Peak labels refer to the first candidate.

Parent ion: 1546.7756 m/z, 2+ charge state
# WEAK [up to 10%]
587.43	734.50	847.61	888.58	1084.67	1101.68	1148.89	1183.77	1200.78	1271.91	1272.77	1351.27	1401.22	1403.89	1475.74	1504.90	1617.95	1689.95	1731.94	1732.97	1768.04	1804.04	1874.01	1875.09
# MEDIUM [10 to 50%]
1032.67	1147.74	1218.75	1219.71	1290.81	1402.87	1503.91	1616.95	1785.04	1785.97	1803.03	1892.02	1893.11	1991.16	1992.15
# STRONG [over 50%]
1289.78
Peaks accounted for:
587.43 y6
734.50 y7
847.61 y8
888.58 b10
1032.67 y10
1084.67 b12-NH3
1101.68 b12
1147.74 y11
1148.89 y11 isotope
1183.77 b13-NH3
1200.78 b13
1218.75 y12
1219.71 y12 isotope
1272.77 y13-NH3
1289.78 y13
1290.81 y13 isotope
1351.27 y27++
1402.87 y14
1403.89 y14 isotope
1475.74 b15
1503.91 y15
1504.90 y15 isotope
1616.95 y16
1617.95 y16 isotope
1689.95 b17
1731.94 y17
1732.97 y17 isotope
1785.04 b18-H2O
1803.03 b18
1804.04 b18 isotope
1892.02 y18
1893.11 y18 isotope
1991.16 y19
1992.15 y19 isotope
Best candidate: GYAVGGGNVLNVVC(+57.02)DLTIAADNAIFGQTGPK picked at isotope +1 (fairly confident, 90%)
PTMs: carbamidomethylation on C14 | Cleavages seen: 15 of 30 | Source protein: 1,4-dihydroxy-2-naphthoyl-CoA synthase (menB, Q99V48) | Observed mass: 3091.537 Da (M+1 peak) | Order not fixed by the main ion series: G1-V4, G5-L10, N11-V12, N22-A23, G26-K31

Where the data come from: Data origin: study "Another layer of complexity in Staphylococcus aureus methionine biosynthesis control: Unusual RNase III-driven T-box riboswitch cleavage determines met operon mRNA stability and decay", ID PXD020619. The specimen is from Staphylococcus aureus subsp. aureus str. Newman. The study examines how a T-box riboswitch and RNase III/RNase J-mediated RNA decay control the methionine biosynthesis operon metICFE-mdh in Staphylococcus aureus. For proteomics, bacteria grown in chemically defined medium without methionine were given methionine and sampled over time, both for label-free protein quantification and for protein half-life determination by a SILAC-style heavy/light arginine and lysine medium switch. Sample details: strain: Newman; material: cells; medium: chemically defined medium without methionine; treatment: methionine addition after methionine deprivation; dose: 10 mM methionine; time: 240 min after methionine addition; method: Orbitrap Elite, label-free. For digestion, trypsin was used. Fragmentation was carried out by CID. The fragment scans are low resolution (about ±0.5 m/z).